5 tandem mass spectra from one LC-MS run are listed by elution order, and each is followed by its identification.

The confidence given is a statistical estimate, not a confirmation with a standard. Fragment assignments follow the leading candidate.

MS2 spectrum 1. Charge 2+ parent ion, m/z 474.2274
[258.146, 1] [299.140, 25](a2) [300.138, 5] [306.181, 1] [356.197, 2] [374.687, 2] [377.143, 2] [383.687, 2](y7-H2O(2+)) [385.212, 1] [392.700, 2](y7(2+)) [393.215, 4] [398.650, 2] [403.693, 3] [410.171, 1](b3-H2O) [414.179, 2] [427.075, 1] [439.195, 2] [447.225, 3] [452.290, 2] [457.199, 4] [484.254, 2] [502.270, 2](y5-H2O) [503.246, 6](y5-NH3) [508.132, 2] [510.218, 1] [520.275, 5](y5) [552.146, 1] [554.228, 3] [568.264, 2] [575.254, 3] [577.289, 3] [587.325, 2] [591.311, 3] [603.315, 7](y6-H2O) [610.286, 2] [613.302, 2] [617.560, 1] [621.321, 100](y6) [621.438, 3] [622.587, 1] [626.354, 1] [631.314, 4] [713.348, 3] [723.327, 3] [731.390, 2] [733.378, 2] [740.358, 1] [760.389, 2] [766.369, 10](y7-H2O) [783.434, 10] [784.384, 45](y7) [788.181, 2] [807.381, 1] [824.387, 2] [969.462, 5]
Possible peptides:
- YYTQSGTK (90%)
Modified residues: none
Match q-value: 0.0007
Residues whose order the peaks leave open: Q4-K8

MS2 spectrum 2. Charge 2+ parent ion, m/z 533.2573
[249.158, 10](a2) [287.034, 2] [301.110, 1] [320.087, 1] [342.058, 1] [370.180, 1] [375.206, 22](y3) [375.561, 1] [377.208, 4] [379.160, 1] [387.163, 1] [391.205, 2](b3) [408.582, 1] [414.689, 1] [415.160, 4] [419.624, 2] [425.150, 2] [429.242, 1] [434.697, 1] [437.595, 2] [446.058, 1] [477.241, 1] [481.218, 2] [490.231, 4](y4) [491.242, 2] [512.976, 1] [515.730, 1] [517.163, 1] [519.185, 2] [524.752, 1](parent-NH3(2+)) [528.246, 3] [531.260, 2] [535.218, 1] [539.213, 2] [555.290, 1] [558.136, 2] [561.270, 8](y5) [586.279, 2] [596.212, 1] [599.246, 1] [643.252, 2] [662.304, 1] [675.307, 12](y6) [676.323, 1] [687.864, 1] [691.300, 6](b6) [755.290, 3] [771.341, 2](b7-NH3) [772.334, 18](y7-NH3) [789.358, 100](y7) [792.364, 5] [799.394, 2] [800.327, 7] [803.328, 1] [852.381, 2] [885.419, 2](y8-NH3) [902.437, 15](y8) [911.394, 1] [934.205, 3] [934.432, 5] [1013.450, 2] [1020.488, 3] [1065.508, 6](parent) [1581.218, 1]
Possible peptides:
- YINNADPMK (99%)
Modified residues: none
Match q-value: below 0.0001
Residues whose order the peaks leave open: P7-K9

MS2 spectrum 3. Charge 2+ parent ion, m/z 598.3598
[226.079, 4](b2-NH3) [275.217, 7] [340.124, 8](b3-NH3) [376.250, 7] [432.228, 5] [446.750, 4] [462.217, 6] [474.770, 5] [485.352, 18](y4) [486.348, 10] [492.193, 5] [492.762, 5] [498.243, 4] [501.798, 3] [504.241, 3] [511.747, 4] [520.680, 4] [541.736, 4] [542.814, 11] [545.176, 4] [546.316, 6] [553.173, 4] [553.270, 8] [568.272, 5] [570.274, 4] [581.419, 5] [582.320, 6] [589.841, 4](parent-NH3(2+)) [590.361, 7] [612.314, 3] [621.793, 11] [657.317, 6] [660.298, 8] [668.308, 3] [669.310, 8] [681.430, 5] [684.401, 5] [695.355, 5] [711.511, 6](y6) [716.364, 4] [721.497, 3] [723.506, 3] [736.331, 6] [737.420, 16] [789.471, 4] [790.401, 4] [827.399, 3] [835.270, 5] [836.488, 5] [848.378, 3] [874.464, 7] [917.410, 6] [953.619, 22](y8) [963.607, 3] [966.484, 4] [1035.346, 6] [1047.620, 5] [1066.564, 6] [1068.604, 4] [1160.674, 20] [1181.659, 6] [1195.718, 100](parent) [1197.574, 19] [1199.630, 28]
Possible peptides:
- NQNQLLPLKK (90%)
Modified residues: none
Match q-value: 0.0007
Residues whose order the peaks leave open: N1-Q2, N3-Q4, P7-K10

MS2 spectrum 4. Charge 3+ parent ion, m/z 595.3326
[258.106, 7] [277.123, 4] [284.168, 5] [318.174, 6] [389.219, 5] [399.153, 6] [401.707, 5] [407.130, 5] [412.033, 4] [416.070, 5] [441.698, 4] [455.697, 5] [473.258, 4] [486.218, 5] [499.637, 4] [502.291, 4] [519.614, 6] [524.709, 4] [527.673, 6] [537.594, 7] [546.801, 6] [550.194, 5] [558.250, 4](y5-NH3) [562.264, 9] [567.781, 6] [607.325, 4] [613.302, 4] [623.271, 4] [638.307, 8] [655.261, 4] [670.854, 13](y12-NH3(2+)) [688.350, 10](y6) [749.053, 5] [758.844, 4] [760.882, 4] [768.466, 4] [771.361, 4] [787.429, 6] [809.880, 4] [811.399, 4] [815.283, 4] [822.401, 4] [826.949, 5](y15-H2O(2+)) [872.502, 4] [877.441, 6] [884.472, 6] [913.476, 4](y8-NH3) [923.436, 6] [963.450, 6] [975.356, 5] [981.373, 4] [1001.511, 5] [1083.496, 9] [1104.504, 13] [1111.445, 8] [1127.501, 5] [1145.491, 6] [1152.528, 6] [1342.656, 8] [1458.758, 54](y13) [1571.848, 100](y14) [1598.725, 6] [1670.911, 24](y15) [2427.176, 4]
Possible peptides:
- LVITQNGKEILNQDAK (85%)
- something unlisted (15%)
Modified residues: none
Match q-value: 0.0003
Residues whose order the peaks leave open: T4-I10, L11-K16

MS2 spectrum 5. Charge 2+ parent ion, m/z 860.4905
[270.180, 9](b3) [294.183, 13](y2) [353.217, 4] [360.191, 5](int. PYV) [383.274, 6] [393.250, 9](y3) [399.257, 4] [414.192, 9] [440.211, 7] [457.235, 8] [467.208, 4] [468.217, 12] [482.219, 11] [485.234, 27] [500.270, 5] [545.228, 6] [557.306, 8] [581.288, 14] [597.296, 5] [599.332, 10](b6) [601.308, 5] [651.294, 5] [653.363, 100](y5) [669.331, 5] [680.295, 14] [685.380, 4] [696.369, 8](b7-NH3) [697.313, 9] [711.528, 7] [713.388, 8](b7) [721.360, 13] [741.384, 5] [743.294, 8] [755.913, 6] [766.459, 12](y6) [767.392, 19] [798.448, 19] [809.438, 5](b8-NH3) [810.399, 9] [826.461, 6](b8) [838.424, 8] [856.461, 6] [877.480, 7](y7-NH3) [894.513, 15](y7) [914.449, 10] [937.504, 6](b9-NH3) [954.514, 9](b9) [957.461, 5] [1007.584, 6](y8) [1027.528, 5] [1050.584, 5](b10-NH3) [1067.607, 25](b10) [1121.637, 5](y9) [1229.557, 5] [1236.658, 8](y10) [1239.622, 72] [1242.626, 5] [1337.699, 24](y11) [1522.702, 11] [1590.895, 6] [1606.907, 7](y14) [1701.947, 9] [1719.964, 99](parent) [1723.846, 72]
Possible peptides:
- LVGITDNLQIPYVFK (99%)
Modified residues: none
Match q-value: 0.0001
Residues whose order the peaks leave open: V2-G3, P11-Y12, F14-K15

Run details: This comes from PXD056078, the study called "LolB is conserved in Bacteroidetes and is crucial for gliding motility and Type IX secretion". Sampled organism(s): Flavobacterium johnsoniae. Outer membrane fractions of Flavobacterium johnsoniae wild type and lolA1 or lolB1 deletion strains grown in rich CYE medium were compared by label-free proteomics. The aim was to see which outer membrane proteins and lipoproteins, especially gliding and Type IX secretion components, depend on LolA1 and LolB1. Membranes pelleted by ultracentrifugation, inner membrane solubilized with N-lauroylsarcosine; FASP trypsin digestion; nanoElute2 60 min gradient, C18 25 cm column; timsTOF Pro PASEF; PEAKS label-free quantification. Digestion of the proteins employed trypsin. The measurements were made on timsTOF Pro.